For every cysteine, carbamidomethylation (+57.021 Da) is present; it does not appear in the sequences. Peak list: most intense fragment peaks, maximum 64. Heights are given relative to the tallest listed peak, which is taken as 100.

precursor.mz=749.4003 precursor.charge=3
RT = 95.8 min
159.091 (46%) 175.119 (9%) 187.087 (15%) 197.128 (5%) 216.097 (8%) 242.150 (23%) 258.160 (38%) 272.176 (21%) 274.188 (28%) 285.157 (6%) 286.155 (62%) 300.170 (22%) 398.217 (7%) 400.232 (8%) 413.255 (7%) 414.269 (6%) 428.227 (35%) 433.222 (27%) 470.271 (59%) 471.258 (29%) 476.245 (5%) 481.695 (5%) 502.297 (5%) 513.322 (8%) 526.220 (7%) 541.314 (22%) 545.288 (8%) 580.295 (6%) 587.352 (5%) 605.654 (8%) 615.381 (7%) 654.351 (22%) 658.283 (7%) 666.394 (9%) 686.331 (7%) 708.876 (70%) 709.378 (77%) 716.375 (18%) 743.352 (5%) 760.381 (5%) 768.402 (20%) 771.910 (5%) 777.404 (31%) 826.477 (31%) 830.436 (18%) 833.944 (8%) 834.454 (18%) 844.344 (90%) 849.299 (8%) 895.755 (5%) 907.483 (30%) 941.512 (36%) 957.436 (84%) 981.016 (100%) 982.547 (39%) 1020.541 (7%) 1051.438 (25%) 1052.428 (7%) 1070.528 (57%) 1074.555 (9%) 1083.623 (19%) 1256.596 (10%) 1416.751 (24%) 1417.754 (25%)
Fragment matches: 175.119 is y1 +R, 274.188 is y2 +V, 502.297 is y4 +VE, 615.381 is y5 +L, 941.512 is y8 +PND, 471.258 is y8^2+, 1416.751 is y12, 708.876 is y12^2+, 777.404 is y13^2+ +H, 833.944 is y14^2+ +L, 907.483 is y15^2+ +F, 981.016 is y16^2+ +F, 654.351 is y16^3+, 716.375 is y17^3+ +W, 286.155 is b2 +VW, 433.222 is b3 +F, 580.295 is b4 +F, 830.436 is b6 +LH, 768.402 is y13-18^2+, 258.160 is a2, 398.217 is int FLH, 545.288 is int FFLH, 159.091 is immonium W, 709.378 is y12^2+ isotope, 1417.754 is y12 isotope
Candidates: {"VWFFLHPSYKPNDLVEVR": "firm"}
Theoretical neutral mass: 2245.1684 Da | Precursor mass error: +4.7 ppm | Cleavages seen: 11 of 17 | Species: Homo sapiens | Residues the ladder does not order: P7-K10, P11-D13, V15-E16

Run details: Source organism: Homo sapiens. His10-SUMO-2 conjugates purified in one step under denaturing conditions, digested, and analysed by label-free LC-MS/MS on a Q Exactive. Sample conditions: strain: U2OS; treatment: hydroxyurea; time: 2 h; extract: His10-SUMO-2 conjugate purification (denaturing). Cleavage enzyme: trypsin. Fragmentation technique: HCD.